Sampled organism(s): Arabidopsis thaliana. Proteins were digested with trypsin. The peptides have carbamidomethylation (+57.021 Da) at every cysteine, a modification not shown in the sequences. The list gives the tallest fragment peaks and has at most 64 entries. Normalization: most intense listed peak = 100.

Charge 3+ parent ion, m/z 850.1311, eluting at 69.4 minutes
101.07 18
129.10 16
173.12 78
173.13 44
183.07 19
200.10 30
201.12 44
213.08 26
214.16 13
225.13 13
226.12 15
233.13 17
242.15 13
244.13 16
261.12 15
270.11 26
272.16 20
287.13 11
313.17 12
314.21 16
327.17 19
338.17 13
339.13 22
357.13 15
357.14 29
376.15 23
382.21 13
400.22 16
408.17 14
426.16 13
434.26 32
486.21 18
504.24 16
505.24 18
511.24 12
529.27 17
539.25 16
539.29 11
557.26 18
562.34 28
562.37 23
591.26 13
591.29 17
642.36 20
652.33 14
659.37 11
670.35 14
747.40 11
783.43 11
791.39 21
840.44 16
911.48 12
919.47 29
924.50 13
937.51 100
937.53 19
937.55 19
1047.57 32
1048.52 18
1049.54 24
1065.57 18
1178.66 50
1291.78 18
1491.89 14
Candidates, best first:
#1 SIAQISTPDGSSLLLQPYDKSSLK 90%
PTMs: none
Monoisotopic mass: 2547.3432 Da
Error: +11.1 ppm
Intensity explained: 40%
Backbone bonds with an ion: 9 of 23
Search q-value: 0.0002
Residues whose order the peaks leave open: S1-I2, I5-T7, P8-L14, Y18-K20, S21-K24
Ions assigned: 129.10: y1-H2O, 173.13: a2, 201.12: b2, 270.11: internal PDG, 272.16: b3, 314.21: internal SLL, 357.14: internal PDGS, 376.15: internal PYD, 382.21: b4-H2O, 400.22: b4, 434.26: y4, 504.24: internal PYDK, 659.37: y6-H2O, 840.44: y7, 924.50: y17²⁺, 937.51: y8, 1048.52: y9-NH3, 1049.54: b20-NH3²⁺, 1065.57: y9, 1178.66: y10